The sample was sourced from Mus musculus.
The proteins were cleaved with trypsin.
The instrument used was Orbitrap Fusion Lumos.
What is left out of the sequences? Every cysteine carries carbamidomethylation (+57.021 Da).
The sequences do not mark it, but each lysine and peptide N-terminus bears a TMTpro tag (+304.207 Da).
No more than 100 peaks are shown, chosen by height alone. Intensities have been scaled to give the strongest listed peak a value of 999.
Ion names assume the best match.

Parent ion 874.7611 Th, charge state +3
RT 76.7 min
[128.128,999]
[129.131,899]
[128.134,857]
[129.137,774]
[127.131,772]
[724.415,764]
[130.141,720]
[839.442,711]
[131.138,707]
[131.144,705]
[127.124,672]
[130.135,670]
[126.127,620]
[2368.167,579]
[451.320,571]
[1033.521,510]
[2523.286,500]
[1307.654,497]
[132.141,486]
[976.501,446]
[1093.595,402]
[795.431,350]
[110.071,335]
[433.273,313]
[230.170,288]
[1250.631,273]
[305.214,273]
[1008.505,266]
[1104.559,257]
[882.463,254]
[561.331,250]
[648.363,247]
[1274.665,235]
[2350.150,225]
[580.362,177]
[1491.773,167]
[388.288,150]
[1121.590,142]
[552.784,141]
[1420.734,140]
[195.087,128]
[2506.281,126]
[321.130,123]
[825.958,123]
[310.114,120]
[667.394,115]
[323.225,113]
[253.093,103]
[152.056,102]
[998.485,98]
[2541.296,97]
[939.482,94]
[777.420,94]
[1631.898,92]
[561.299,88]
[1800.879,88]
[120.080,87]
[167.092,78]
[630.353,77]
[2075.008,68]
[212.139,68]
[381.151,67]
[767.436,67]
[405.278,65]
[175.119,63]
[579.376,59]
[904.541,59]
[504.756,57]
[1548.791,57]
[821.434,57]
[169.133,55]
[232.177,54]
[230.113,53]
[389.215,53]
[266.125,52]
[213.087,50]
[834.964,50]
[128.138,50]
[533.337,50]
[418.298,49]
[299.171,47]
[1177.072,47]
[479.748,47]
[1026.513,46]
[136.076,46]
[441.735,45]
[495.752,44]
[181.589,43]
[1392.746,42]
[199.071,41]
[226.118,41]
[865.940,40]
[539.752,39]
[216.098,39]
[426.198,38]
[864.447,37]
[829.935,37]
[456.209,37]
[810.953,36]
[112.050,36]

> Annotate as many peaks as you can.
128.13 reporter ion, 129.13 reporter ion, 128.13 reporter ion, 129.14 reporter ion, 127.13 reporter ion, 724.42 y4, 130.14 reporter ion, 839.44 y5, 131.14 reporter ion, 131.14 reporter ion, 127.12 reporter ion, 130.14 reporter ion, 126.13 reporter ion, 451.32 y1, 1033.52 y7, 1307.65 b10-H3PO4, 132.14 reporter ion, 976.50 y6, 795.43 b4, 110.07 imm H, 433.27 b1, 1250.63 b9-H3PO4, 305.21 cleaved tag, 1008.51 b7-H3PO4, 1104.56 y8, 882.46 b5, 561.33 b2, 648.36 b3, 1274.67 y10, 580.36 y2, 1491.77 b12-H3PO4, 1121.59 b8-H3PO4, 552.78 y8²⁺, 1420.73 b11-H3PO4, 195.09 GH internal, 310.11 GHD internal, 667.39 y3, 253.09 HD internal, 939.48 b6, 777.42 b4-H2O, 1800.88 b15-H3PO4, 120.08 imm F, 167.09 GH-CO internal, 630.35 b3-H2O, 381.15 AGHD internal, 767.44 a4, 405.28 a1, 1548.79 b13-H3PO4, 821.43 y5-H2O, 266.13 AGH internal, 128.14 reporter ion, 533.34 a2, 299.17 GLAG internal, 479.75 y6-H2O²⁺, 216.10 QS internal, 864.45 b5-H2O

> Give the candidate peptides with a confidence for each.
QQSFSGS[+79.9663]LEGLAGHDGSEK
Reliability: 0.99
Other contenders: nothing close

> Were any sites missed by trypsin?
It has none.

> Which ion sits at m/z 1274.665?
m/z 1274.665, ion y10, the last 10 residues (GLAGHDGSEK), charge 1+.

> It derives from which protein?
Pleckstrin homology domain-containing family G member 3 (Plekhg3, Q4VAC9), residues 544 to 562.

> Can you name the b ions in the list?
b1, b2, b3, b4, b5 and b6.